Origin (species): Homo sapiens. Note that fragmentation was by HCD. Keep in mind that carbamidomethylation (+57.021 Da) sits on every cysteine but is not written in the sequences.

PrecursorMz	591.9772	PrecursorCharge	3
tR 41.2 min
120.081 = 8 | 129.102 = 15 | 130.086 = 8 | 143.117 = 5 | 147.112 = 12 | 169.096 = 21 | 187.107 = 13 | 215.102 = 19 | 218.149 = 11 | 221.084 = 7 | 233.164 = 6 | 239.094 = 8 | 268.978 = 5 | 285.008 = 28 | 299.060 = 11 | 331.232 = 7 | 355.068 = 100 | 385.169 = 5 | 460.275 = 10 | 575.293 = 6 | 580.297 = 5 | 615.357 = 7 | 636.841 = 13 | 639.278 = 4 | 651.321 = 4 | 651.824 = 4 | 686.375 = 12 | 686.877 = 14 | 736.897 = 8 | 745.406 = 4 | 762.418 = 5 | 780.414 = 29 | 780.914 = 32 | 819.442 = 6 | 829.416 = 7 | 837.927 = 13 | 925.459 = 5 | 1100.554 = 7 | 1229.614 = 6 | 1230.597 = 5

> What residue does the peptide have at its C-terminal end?
Lysine (K).

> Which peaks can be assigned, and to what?
- y1, 147.112
- y2, 218.149
- y3, 331.232
- y4, 460.275
- y7, 745.406
- y10^2, 580.297
- y11^2, 636.841
- y12^2, 686.375
- y13^2, 736.897
- y14^2, 780.414
- y15^2, 837.927
- b2, 215.102
- y1-H2O, 129.102
- y1-NH3, 130.086
- y15-NH3^2, 829.416
- b4-H2O, 385.169
- a2, 187.107
- y12^2+i, 686.877
- y14^2+i, 780.914

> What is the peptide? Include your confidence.
VDSTVIREEGIDELAK
Match probability: 0.99